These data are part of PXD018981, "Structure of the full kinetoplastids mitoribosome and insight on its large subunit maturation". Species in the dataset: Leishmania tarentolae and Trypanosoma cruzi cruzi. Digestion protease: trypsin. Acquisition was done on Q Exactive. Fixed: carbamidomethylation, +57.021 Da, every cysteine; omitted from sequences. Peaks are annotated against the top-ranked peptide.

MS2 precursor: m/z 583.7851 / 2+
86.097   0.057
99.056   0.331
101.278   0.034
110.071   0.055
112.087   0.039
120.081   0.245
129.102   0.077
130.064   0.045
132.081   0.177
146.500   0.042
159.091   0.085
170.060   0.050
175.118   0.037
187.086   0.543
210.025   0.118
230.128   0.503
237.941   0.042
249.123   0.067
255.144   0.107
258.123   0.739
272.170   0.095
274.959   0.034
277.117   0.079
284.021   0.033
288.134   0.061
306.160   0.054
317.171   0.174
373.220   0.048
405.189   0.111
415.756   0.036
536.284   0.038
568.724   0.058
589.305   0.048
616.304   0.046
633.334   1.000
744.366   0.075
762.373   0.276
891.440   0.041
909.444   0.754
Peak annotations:
175.12 → y(1) +R
272.17 → y(2) +P
373.22 → y(3) +T
536.28 → y(4) +Y
633.33 → y(5) +P
317.17 → y(5)^2
762.37 → y(6) +E
909.44 → y(7) +F
258.12 → b(2) +AW
405.19 → b(3) +F
255.14 → y(2)-NH3
616.30 → y(5)-NH3
744.37 → y(6)-H2O
891.44 → y(7)-H2O
230.13 → a(2)
249.12 → internal FE-CO
277.12 → internal FE
112.09 → imm R-NH3
120.08 → imm F
159.09 → imm W
Leading candidate: AWFEPYTPR, 99%
Modifications: none
Monoisotopic mass: 1165.5556 Da
Precursor mass error: +0.0 ppm
Backbone bonds with an ion: 7 of 8
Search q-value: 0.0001
Observed mass: 1165.556 Da